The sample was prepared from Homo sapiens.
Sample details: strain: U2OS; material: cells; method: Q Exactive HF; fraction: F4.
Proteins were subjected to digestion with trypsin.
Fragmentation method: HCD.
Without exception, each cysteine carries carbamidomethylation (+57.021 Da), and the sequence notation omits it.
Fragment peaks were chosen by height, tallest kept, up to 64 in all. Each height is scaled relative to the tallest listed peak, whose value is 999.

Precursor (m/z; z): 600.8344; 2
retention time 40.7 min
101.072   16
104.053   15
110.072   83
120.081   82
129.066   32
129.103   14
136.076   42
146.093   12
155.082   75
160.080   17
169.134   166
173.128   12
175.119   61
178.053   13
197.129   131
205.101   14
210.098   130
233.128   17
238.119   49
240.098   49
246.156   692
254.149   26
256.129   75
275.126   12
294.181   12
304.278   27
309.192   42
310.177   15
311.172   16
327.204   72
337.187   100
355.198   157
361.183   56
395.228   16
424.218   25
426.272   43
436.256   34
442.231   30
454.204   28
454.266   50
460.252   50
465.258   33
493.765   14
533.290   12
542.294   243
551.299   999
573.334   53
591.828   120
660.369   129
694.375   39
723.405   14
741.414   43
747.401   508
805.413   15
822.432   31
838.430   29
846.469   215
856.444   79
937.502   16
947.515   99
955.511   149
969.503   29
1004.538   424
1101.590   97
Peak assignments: y1 175.119 | y2 246.156 | y3 361.183 | y4 460.252 | y5 573.334 | y6 660.369 | y7 747.401 | y8 846.469 | y9 947.515 | y10 1004.538 | y11 1101.590 | y11^2 551.299 | b2 197.129 | b3 254.149 | b4 355.198 | b5 454.266 | b8 741.414 | b10 955.511 | y9-H2O^2 465.258 | y10-H2O^2 493.765 | y11-H2O^2 542.294 | b4-H2O 337.187 | b5-H2O 436.256 | b8-H2O 723.405 | b10-H2O 937.502 | a2 169.134 | a4 327.204 | a5 426.272 | p-H2O^2 591.828 | internal PG 155.082 | internal PGT-H2O 238.119 | internal PGT 256.129 | internal PGTVS 442.231
Best hit: VPGTVSSLVDAR (99%)
Elemental formula: C51H89N15O18
Calculated monoisotopic mass: 1199.6510 Da
Precursor error: +2.7 ppm
Bonds covered: 11 of 11
From protein: Protein odd-skipped-related 1 (OSR1, Q8TAX0)
Protein positions: 72-83